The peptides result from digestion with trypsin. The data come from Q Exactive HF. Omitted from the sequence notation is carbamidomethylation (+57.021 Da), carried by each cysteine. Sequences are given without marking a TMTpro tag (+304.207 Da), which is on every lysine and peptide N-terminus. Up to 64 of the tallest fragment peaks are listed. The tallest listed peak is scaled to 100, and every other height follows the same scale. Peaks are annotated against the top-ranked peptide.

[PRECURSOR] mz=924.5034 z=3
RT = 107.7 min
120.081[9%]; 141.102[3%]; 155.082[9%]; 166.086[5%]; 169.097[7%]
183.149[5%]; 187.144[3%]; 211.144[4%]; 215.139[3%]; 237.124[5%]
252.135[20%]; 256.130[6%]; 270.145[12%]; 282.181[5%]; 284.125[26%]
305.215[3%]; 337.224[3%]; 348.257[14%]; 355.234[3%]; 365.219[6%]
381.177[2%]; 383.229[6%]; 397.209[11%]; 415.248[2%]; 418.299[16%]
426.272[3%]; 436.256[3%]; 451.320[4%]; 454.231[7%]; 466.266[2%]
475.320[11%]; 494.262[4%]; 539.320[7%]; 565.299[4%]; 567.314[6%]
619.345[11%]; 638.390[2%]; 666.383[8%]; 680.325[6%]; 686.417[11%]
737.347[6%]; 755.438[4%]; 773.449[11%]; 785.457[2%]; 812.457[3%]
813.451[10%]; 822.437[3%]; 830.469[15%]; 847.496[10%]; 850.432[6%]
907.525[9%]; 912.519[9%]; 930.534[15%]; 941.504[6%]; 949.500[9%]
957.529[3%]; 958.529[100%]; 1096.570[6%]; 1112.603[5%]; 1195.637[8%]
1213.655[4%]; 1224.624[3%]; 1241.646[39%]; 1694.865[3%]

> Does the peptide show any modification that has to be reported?
None.

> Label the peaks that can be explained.
120.081 imm F; 141.102 internal PA-CO; 155.082 internal GP; 166.086 y1; 169.097 internal PA; 183.149 internal PL-CO; 187.144 internal TL-CO; 211.144 internal PL; 215.139 internal TL; 237.124 y2; 252.135 internal PAT-H2O; 270.145 internal PAT; 282.181 internal PLA; 284.125 internal PGE; 305.215 cleaved tag; 381.177 internal PGEP; 383.229 internal PATL; 397.209 internal GEPL; 418.299 b1; 454.231 internal PLADG; 475.320 b2; 494.262 internal PGEPL; 565.299 internal PGEPLA; 567.314 internal PLADGL; 619.345 y6; 686.417 b4; 755.438 b5-H2O; 773.449 b5; 812.457 b6-H2O; 813.451 b6-NH3; 830.469 b6; 930.534 a7; 941.504 b7-NH3; 958.529 b7; 1112.603 b9; 1213.655 a10; 1224.624 b10-NH3; 1241.646 b10; 1694.865 b15

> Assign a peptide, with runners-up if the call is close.
LGPNSGQPGEPLADGLVFVPATLAF - 99%

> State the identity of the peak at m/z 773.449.
Ion: b5. m/z: 773.449. Corresponds to the first 5 residues (LGPNS), charge 1+.

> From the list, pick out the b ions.
b1, b2, b4, b5, b6, b7, b9, b10 and b15.

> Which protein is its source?
Peroxisomal ATPase PEX6 (Pex6, P54777), residues 255 to 279.